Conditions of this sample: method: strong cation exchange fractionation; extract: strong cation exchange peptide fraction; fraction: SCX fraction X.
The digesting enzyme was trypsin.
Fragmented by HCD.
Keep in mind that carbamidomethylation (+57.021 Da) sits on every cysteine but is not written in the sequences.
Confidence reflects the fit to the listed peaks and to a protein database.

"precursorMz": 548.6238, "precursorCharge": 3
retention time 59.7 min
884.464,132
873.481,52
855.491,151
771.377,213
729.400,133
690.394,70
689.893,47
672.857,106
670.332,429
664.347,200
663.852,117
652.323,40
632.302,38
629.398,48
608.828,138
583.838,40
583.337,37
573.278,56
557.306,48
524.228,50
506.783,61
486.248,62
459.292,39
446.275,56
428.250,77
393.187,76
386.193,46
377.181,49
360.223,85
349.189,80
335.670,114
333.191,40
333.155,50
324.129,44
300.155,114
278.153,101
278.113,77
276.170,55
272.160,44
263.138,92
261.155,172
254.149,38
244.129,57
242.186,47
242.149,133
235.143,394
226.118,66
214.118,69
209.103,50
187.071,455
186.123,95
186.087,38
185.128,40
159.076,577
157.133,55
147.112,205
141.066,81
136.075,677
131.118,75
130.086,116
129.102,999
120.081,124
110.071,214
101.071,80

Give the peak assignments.
Q immonium (101.071), H immonium (110.071), F immonium (120.081), y1-H2O (129.102), y1-NH3 (130.086), y1 (147.112), internal AL-CO (157.133), a2 (159.076), internal AL (185.128), internal QG (186.087), b2 (187.071), internal HA (209.103), internal LQ (242.149), internal KI (242.186), a3 (272.160), internal FK (276.170), y2 (278.153), b3 (300.155), internal QGF (333.155), internal GFK (333.191), y6++ (335.670), y3 (349.189), y7++ (386.193), internal PSHA (393.187), internal GFKI (446.275), y4 (486.248), y9++ (506.783), internal PSHAM (524.228), y5 (573.278), y11++ (608.828), b6 (632.302), y6-H2O (652.323), y12-H2O++ (663.852), y12-NH3++ (664.347), y6 (670.332), y12++ (672.857), y13++ (729.400), y7 (771.377), b8 (873.481), y8 (884.464)

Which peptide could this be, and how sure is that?
DALQGFKITPSHAMK
P(correct): 99%

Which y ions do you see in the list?
y1, y2, y3, y4, y5, y6, y7, y8, y9, y11, y12 and y13.